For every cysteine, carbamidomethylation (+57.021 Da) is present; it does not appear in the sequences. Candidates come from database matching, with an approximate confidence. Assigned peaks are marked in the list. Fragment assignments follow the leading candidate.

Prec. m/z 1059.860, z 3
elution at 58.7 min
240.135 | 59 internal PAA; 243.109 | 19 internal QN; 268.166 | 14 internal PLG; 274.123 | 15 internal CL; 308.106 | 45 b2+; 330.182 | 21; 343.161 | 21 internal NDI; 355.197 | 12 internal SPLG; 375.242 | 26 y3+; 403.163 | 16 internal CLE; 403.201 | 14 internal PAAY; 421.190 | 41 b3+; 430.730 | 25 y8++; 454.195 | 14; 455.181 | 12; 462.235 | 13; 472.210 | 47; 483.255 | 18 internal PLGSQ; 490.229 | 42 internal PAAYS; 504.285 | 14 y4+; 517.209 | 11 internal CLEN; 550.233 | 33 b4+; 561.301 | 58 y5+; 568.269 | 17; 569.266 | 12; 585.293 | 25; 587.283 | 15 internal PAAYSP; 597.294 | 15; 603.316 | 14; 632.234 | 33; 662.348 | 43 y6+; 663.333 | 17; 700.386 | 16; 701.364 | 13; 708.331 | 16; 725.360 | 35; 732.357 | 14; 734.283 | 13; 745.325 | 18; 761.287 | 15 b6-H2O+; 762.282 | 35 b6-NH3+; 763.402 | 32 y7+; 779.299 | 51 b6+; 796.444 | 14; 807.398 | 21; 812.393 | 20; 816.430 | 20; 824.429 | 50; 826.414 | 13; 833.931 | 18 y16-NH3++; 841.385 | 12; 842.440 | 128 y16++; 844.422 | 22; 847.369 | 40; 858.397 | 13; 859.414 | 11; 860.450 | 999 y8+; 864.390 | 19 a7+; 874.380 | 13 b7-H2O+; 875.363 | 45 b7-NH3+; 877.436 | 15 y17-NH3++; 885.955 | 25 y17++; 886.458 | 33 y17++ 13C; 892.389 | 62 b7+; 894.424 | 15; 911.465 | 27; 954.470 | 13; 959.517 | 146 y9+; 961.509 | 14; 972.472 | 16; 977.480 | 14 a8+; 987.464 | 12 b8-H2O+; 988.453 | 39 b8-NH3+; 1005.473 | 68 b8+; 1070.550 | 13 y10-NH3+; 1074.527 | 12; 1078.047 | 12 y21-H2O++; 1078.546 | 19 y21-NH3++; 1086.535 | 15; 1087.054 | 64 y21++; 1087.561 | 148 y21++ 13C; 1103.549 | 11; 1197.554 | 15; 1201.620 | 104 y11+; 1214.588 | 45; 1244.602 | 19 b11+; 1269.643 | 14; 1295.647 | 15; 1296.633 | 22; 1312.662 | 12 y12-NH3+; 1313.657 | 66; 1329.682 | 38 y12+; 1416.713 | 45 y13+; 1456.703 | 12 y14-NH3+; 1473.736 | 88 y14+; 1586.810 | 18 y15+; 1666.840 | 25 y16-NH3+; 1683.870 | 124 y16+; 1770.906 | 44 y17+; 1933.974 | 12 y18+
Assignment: FCLENDILPAAYSPLGSQNQVPTTGETVR
Est. probability: 99%
Mods: only the fixed ones | Calculated monoisotopic mass: 3176.5448 Da | Backbone bonds with an ion: 21 of 28 | Neutral mass: 3176.558 Da

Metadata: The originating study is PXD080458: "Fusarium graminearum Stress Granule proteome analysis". The sample was sourced from Fusarium graminearum. Sample conditions: extract: stress granule-enriched fraction. The digestion used trypsin. Measured on Q Exactive.